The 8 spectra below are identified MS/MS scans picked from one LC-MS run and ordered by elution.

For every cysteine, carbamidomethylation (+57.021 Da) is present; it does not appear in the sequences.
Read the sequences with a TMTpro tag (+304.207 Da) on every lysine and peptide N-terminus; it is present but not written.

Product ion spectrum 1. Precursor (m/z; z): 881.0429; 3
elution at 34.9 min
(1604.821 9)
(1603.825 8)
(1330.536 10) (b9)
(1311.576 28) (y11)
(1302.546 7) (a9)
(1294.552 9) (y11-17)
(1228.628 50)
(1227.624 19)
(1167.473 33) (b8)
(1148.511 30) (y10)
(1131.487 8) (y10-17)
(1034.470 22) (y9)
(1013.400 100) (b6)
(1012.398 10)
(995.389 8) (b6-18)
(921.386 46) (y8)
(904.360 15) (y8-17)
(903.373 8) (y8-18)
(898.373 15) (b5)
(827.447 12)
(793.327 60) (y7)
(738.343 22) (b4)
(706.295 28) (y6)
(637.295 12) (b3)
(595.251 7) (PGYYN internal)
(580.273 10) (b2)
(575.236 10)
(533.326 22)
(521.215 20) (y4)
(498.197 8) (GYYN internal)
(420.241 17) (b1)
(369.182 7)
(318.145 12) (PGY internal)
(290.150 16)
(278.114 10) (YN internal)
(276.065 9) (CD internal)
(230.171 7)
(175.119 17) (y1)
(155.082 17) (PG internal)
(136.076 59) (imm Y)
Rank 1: DCGTCDPGYYNLQSGQGCER (0.99)
Precursor error: +4.0 ppm
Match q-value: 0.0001
Taxon: Mus musculus
Order taken from the database: P7-G8, G15-Q16, G17-E19

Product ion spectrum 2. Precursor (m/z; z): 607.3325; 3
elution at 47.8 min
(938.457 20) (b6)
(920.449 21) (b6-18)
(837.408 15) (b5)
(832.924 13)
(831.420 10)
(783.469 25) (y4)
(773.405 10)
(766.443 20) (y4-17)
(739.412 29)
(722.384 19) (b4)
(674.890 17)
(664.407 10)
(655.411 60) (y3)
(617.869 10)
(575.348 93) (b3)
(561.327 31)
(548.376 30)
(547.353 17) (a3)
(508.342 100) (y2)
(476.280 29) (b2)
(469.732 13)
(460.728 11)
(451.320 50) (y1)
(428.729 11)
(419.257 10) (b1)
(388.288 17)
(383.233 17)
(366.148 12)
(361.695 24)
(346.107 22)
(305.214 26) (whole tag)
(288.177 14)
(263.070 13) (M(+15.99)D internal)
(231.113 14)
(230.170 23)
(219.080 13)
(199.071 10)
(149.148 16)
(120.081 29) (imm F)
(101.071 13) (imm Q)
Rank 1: NGVM(+15.99)DTVQFGK (0.99)
Precursor error: -2.1 ppm
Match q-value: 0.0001
Taxon: Mus musculus
Order taken from the database: none

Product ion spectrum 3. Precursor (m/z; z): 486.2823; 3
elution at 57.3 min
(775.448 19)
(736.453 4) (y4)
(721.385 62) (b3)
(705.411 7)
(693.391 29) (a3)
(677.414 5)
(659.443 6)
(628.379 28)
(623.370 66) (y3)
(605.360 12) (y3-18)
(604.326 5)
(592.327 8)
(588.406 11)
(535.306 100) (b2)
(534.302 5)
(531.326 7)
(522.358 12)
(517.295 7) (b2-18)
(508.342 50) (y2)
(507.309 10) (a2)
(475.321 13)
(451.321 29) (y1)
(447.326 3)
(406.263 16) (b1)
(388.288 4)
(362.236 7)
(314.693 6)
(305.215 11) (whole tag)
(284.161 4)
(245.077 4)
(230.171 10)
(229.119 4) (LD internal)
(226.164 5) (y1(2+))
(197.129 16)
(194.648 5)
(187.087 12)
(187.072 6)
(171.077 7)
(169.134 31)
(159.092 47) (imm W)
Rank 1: TEWLDGK (0.99)
Precursor error: +2.2 ppm
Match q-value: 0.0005
Taxon: Mus musculus
Order taken from the database: none

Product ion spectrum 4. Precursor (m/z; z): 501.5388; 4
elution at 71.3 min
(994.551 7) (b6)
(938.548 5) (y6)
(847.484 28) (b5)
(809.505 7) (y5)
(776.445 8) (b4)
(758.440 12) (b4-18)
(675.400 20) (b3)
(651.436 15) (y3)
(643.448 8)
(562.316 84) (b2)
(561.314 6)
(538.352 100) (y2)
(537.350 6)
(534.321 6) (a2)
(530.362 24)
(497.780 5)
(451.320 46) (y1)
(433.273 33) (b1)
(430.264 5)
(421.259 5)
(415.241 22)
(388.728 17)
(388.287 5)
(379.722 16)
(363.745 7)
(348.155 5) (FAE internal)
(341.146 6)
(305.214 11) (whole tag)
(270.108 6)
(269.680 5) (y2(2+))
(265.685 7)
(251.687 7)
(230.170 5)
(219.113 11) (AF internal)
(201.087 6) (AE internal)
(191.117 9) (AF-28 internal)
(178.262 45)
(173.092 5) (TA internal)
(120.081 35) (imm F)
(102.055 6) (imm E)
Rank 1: QEITAFAEGTISK (0.99)
Precursor error: +1.4 ppm
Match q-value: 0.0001
Taxon: Mus musculus
Order taken from the database: G9-T10

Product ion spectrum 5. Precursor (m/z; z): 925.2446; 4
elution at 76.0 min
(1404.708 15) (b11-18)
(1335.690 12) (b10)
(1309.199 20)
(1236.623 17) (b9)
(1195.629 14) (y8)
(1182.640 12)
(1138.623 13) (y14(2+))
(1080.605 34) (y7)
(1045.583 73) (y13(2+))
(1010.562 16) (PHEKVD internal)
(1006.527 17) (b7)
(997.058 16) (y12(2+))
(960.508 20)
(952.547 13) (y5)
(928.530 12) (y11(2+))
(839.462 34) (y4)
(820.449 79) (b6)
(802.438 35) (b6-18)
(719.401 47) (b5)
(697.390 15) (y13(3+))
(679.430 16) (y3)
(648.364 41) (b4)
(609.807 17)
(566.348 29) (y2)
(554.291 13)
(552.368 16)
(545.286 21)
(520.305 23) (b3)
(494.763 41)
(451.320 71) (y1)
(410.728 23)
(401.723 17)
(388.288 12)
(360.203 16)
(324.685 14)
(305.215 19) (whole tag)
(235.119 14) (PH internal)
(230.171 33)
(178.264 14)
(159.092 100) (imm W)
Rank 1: SGAQATWTEVSWPHEKVDGALCLDK (0.99)
Precursor error: +2.7 ppm
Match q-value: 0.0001
Taxon: Mus musculus
Order taken from the database: S1-A3, T8-E9, E15-V17, G19-A20

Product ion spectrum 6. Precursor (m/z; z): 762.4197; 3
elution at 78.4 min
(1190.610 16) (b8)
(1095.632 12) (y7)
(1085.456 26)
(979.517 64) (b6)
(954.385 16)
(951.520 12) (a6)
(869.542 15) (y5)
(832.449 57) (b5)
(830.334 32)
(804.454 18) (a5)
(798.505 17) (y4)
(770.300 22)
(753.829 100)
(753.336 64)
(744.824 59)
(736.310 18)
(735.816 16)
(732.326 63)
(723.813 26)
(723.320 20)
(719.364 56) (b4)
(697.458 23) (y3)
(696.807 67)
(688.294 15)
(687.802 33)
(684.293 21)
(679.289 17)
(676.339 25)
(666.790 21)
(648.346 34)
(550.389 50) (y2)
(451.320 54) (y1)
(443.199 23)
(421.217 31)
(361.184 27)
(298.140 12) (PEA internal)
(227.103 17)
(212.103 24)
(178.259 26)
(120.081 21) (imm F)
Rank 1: NEGNIFPNPEATFVK (0.99)
Precursor error: +1.0 ppm
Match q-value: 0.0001
Order taken from the database: N1-N4, P7-N8, P9-E10

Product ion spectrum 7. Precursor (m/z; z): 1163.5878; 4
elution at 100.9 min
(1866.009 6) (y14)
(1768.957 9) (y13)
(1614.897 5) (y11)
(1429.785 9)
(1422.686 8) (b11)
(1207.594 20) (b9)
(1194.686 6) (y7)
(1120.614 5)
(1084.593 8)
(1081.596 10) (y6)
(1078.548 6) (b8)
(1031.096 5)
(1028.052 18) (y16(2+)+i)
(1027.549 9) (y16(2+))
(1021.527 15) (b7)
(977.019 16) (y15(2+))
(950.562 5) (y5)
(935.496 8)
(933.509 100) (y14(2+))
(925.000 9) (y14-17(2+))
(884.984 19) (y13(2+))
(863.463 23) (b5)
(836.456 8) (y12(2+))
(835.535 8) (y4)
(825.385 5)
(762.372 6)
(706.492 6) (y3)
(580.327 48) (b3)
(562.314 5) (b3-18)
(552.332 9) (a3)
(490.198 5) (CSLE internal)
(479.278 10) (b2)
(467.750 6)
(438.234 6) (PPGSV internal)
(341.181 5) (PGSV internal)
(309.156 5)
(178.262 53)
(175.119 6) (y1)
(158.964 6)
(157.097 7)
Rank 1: SSTPWASGESQTSGICSLEGSALTSPPGSVSFIMDEVKR (0.99)
Precursor error: +3.1 ppm
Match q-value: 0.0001
Taxon: Mus musculus
Order taken from the database: S1-S2, P4-W5, A6-S7, S10-Q11, T12-L23, S29-F32, V37-K38

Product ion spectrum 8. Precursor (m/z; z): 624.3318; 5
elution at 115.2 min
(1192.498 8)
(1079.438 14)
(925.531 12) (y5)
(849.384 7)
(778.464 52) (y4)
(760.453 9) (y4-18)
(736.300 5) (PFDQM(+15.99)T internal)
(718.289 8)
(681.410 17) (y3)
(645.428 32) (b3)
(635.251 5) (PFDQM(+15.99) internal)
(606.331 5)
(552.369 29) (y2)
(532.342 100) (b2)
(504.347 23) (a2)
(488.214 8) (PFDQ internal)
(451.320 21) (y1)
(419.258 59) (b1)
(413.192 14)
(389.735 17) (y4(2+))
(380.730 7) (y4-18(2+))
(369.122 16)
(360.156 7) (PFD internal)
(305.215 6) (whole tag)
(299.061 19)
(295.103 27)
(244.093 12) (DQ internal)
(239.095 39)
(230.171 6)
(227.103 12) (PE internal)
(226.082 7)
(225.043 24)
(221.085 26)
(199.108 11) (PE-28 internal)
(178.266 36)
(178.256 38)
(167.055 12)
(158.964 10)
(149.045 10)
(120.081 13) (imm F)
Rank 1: NIIPFDQM(+15.99)TIDDLNEIFPETK (0.90)
Precursor error: -0.3 ppm
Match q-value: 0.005
Taxon: Mus musculus
Order taken from the database: P4-I16

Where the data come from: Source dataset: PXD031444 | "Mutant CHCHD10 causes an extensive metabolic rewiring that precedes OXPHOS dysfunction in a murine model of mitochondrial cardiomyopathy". Species: Mus musculus. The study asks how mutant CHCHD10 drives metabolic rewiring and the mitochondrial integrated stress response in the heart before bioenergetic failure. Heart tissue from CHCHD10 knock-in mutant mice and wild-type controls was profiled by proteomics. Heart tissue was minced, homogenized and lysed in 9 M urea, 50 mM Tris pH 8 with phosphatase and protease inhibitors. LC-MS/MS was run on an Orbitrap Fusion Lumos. Experimental condition: material: heart. Digested with trypsin. The instrument was Orbitrap Fusion Lumos, and the fragmentation method was HCD.